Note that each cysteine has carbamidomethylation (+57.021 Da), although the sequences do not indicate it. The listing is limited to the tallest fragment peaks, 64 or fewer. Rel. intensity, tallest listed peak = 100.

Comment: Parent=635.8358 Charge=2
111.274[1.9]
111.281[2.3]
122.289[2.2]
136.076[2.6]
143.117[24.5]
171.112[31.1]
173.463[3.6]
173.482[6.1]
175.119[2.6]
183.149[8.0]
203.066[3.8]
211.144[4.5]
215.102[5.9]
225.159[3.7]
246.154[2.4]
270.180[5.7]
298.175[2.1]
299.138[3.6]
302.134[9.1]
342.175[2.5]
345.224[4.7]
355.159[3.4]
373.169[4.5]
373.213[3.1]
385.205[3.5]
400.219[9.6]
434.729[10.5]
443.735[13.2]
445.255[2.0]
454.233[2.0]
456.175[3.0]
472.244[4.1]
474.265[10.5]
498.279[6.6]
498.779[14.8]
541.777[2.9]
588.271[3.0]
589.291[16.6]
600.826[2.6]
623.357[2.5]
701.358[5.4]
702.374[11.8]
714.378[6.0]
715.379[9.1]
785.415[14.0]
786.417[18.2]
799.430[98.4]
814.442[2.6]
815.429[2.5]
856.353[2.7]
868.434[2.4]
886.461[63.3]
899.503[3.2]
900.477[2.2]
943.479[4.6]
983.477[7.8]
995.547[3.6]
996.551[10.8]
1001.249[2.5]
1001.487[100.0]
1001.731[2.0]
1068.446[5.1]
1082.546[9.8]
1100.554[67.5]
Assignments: y1 +R at 175.12, y2 +A at 246.15, y3 +V at 345.22, y4 +E at 474.27, y5 +D at 589.29, y6 +I at 702.37, y7 +P at 799.43, y7(2+) at 400.22, y8 +S at 886.46, y8(2+) at 443.74, y9 +D at 1001.49, y10 +V at 1100.55, b2 +AV at 171.11, b3 +V at 270.18, b4 +D at 385.21, b5 +S at 472.24, y8-18(2+) at 434.73, y9-18 at 983.48, y10-18 at 1082.55, y10-18(2+) at 541.78, b5-18 at 454.23, a2 at 143.12, int. PI-28 at 183.15, int. DS at 203.07, int. PI at 211.14, int. VD at 215.10, int. SPI at 298.18, int. VDS at 302.13
Putative peptide: AVVDSPIDEVAR
Reliability: 0.99
Modifications: none | Chemical formula: C54H91N15O20 | Error: +0.4 ppm | Matched intensity: 76% | Backbone bonds with an ion: 10 of 11 | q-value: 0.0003 | Precursor neutral mass: 1269.657 Da

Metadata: Taxonomy: Schizosaccharomyces japonicus. Protein cleavage by trypsin. Acquisition: HCD on Orbitrap Fusion.